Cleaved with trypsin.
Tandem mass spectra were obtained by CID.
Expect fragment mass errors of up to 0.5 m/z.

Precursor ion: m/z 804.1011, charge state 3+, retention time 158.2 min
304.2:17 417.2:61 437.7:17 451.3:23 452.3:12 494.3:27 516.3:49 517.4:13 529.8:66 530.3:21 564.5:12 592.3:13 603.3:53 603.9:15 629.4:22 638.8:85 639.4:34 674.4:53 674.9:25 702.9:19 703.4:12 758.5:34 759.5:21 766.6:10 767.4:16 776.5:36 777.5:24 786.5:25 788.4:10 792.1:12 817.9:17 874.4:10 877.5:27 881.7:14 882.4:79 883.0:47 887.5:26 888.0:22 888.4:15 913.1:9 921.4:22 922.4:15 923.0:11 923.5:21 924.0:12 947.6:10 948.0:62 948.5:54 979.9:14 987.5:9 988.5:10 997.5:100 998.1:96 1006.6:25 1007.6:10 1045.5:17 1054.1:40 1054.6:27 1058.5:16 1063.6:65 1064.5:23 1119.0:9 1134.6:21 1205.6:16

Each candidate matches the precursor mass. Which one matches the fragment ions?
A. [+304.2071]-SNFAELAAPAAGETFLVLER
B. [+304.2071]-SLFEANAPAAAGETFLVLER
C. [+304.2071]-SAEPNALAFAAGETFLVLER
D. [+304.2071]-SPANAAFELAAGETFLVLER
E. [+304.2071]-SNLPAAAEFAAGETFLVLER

C

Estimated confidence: 99%
Assigned peaks: y2 at 304.2, y3 at 417.2, y4 at 516.3, y4 iso1 at 517.4, b3 at 592.3, y11++ at 603.3, y5 at 629.4, b10++ at 638.8, b11++ at 674.4, b12++ at 702.9, b13-H2O++ or y6-H2O at 758.5, b13++ at 767.4, y6 at 776.5, y6 iso1 at 777.5, b5-NH3 at 786.5, b14++ at 817.9, b6 at 874.4, y7 at 877.5, b15-H2O++ at 882.4, b16++ at 948.0, b7 at 987.5, b17-H2O++ or y8-H2O at 988.5, b17++ at 997.5, y8 at 1006.6, y8 iso1 at 1007.6, b18++ at 1054.1, b8 at 1058.5, y9 at 1063.6, y9 iso1 at 1064.5, y10 at 1134.6, y11 or b9 at 1205.6